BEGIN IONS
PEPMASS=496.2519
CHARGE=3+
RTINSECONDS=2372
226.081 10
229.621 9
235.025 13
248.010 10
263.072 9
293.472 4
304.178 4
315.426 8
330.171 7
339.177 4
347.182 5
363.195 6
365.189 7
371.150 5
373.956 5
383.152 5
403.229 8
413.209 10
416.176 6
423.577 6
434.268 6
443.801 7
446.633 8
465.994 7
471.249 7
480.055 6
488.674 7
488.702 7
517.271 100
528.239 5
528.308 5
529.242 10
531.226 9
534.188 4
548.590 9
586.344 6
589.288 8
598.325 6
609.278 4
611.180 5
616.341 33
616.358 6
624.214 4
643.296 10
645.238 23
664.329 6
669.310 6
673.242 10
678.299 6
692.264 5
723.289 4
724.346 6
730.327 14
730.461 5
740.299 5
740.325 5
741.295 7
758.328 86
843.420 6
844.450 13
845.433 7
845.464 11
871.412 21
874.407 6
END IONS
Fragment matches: 403.229: y3 +EVR, 517.271: y4 +N, 616.341: y5 +V, 844.450: y7 +DL, 365.189: b3 +INH, 643.296: b5 +MF, 758.328: b6 +D, 871.412: b7 +L, 598.325: y5-H2O, 347.182: b3-H2O, 741.295: b6-NH3, 371.150: b6-NH3²⁺, 843.420: a7, 416.176: int HMF
Candidate: INHMFDLVNEVR, probability 99%
Modifications: none
Backbone bonds with an ion: 6 of 11
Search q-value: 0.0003
Neutral mass: 1485.734 Da
Order not fixed by the main ion series: I1-H3, M4-F5, E10-R12

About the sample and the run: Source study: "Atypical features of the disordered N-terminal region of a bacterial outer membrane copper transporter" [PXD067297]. The sample was prepared from Caulobacter vibrioides NA1000. Sample conditions: strain: NA1000; medium: PYE. The protease here was trypsin. Analysis was carried out on timsTOF Pro.